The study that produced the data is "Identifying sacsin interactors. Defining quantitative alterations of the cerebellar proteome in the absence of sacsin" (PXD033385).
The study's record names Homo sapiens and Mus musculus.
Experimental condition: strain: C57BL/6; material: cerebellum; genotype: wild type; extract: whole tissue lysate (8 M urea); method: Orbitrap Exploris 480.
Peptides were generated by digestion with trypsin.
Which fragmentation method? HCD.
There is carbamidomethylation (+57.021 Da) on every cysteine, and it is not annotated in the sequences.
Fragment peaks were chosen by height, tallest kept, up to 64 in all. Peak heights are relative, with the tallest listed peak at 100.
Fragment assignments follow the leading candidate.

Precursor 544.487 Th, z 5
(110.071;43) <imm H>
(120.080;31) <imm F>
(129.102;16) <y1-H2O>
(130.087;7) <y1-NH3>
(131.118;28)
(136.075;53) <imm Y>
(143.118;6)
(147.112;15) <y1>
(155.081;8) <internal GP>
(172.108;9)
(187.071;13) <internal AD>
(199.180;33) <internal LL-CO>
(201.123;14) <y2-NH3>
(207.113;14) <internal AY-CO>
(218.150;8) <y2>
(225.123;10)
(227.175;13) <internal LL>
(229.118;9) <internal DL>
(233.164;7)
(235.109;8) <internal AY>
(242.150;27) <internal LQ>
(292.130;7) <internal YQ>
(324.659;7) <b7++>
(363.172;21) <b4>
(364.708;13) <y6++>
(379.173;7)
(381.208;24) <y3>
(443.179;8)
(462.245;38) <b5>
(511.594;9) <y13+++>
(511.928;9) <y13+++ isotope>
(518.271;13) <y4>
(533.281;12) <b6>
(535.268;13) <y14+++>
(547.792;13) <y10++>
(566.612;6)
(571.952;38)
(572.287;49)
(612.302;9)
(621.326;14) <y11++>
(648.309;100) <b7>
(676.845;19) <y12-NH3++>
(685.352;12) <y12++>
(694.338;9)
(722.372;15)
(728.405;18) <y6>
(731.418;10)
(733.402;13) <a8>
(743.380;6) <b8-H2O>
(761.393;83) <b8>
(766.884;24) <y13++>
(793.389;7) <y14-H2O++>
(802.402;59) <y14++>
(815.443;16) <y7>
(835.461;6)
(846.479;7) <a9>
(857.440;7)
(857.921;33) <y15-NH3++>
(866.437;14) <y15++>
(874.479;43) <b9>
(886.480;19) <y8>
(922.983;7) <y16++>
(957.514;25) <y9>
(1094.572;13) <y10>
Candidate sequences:
  HGPAVADLLLQAYQFHAASPLHYAK [near certain, 99%]
Molecular formula: C127H188N34O33
Calculated mass: 2717.4078 Da
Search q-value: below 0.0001
Precursor neutral mass: 2717.399 Da
Order not shown by the fragments: H1-A4, P20-L21